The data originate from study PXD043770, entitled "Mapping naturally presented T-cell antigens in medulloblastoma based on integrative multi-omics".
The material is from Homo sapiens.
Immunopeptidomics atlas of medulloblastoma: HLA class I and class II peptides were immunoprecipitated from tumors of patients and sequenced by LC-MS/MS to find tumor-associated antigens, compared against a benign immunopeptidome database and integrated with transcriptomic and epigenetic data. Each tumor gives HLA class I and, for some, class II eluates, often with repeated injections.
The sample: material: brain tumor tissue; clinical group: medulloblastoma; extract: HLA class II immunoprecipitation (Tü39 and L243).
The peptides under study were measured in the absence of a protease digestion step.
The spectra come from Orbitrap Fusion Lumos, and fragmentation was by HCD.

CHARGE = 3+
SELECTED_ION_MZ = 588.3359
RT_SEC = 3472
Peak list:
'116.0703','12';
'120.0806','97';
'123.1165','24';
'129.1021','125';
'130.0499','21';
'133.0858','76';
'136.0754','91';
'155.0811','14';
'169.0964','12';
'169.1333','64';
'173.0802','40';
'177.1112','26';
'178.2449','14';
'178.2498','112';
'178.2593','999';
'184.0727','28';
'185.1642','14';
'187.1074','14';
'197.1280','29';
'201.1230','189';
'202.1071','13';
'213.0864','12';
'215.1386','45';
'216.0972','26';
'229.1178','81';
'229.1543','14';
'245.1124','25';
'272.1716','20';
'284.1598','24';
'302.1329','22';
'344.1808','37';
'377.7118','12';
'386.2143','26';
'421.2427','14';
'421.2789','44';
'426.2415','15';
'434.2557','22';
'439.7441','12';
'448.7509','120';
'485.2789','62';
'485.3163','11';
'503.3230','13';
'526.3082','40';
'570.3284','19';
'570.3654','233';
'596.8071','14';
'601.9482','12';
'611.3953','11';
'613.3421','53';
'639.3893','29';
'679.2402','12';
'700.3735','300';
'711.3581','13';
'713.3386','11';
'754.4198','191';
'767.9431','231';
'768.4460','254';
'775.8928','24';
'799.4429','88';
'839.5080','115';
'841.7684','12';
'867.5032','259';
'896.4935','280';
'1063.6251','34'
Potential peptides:
#1 DIAARLNIPVSQVNPR | 0.99
Elemental formula: C76H131N25O23
Calculated mass: 1761.9850 Da
Mass error: +0.5 ppm
Intensity explained: 51%
Marked peaks:
| m/z | ion |
|---|---|
| 272.1716 | y2 |
| 386.2143 | y3 |
| 485.2789 | y4 |
| 613.3421 | y5 |
| 700.3735 | y6 |
| 799.4429 | y7 |
| 896.4935 | y8 |
| 448.7509 | y8++ |
| 767.9431 | y14++ |
| 229.1178 | b2 |
| 754.4198 | b7 |
| 377.7118 | b7++ |
| 867.5032 | b8 |
| 434.2557 | b8++ |
| 1063.6251 | b10 |
| 439.7441 | y8-H2O++ |
| 201.1230 | a2 |
| 839.5080 | a8 |
| 169.0964 | internal-VS-H2O |
| 169.1333 | internal-PV-CO |
| 187.1074 | internal-VS |
| 197.1280 | internal-PV |
| 216.0972 | internal-SQ |
| 284.1598 | internal-PVS |
| 768.4460 | y14++ iso1 |